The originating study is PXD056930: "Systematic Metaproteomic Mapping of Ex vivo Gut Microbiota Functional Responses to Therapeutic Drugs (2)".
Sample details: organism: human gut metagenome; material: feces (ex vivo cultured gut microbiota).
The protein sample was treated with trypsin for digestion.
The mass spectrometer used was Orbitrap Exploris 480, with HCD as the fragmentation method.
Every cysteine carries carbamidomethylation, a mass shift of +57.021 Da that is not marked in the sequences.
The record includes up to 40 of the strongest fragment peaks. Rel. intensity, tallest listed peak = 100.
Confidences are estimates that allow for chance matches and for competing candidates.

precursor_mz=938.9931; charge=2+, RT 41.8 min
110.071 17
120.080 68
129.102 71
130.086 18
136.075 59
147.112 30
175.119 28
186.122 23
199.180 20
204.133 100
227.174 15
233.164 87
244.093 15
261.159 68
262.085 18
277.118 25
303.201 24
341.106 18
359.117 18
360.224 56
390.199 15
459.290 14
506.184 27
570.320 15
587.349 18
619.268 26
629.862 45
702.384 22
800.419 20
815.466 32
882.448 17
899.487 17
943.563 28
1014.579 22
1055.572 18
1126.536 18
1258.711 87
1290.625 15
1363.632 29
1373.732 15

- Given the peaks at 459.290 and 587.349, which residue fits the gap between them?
  The step is 128.059; glutamine (Q) has residue mass 128.059 and matches it.

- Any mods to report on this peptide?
  No reportable modification.

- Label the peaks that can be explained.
  imm(F) (120.080), y1-H2O (129.102), y1-NH3 (130.086), y1 (147.112), y2-H2O (186.122), y2 (204.133), a2 (233.164), int. EN (244.093), b2 (261.159), int. FE (277.118), y3 (303.201), int. END-H2O (341.106), int. END (359.117), y4 (360.224), b3 (390.199), y5 (459.290), int. FEND (506.184), y6-NH3 (570.320), y6 (587.349), b5 (619.268), y12^2 (629.862), y7 (702.384), y8 (815.466), y16^2 (882.448), y9 (943.563), y10 (1014.579), y12 (1258.711), b11 (1290.625), y13 (1373.732)

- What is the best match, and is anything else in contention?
  IFENDPFAKLDQVGVGK, very high

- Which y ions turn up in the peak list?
  y1, y2, y3, y4, y5, y6, y7, y8, y9, y10, y12, y13 and y16.

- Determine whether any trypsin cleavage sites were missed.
  1, namely after K9.